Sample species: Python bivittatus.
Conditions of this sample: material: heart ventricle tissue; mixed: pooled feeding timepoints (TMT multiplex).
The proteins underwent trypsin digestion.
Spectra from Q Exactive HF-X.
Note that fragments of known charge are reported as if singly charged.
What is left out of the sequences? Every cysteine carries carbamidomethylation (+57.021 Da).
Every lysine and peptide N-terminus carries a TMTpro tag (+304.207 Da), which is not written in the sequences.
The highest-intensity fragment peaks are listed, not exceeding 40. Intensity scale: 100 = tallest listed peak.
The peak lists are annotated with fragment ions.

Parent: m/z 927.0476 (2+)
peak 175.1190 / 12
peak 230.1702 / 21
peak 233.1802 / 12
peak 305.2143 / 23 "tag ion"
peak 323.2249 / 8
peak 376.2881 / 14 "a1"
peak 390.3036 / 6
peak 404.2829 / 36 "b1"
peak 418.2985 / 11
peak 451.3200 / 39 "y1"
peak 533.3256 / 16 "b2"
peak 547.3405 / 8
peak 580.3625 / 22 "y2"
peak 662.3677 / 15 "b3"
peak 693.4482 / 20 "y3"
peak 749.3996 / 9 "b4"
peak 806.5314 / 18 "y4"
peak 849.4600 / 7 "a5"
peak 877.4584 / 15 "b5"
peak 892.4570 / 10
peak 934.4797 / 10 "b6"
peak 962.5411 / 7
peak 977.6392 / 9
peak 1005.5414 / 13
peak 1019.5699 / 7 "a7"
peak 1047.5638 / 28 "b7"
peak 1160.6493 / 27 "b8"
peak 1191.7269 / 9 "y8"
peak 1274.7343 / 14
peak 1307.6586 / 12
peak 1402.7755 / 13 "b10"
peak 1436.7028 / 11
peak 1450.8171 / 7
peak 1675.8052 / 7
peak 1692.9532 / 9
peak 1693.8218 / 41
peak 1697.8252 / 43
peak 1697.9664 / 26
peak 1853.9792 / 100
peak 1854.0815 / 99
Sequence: VEESQGLLLEK 0.99
Molecular formula: C70[13C]14H143N15[15N]4O26
Error: +0.2 ppm
Intensity explained: 40%
Protein match: Obscurin-like protein 1 (OBSL1, A0A9F2R4A6)
Protein positions: 946-956